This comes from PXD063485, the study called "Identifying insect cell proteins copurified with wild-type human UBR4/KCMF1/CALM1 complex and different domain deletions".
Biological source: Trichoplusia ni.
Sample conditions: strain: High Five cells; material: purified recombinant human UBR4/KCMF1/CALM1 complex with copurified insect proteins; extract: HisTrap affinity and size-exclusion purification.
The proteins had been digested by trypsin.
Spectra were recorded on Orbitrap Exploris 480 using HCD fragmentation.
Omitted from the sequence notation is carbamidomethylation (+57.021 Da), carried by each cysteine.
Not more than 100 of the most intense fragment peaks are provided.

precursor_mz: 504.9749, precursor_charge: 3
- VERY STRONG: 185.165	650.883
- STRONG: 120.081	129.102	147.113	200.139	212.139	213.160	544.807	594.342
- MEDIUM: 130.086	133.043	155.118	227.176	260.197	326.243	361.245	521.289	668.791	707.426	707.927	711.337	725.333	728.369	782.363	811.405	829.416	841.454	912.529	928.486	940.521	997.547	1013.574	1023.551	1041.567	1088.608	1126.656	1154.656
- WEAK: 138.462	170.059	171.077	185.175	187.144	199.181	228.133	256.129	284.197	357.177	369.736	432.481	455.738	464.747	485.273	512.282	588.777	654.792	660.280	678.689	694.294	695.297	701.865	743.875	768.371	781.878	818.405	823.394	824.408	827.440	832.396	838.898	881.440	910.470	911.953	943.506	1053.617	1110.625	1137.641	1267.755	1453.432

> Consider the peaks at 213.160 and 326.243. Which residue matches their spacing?
A gap of 113.083 fits leucine or isoleucine (L/I), residue mass 113.084.

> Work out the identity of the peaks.
y1 147.113, y2 260.197, y3 361.245, y10 1088.608, y10^2 544.807, y11^2 594.342, y12^2 650.883, y13^2 707.426, b2 213.160, b3 326.243, y1-H2O 129.102, y1-NH3 130.086, a2 185.165, LL-CO internal 199.181, LL internal 227.176, LVA internal 284.197, y13^2 isotope 707.927

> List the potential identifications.
VLLVAARSENVTIK, 99%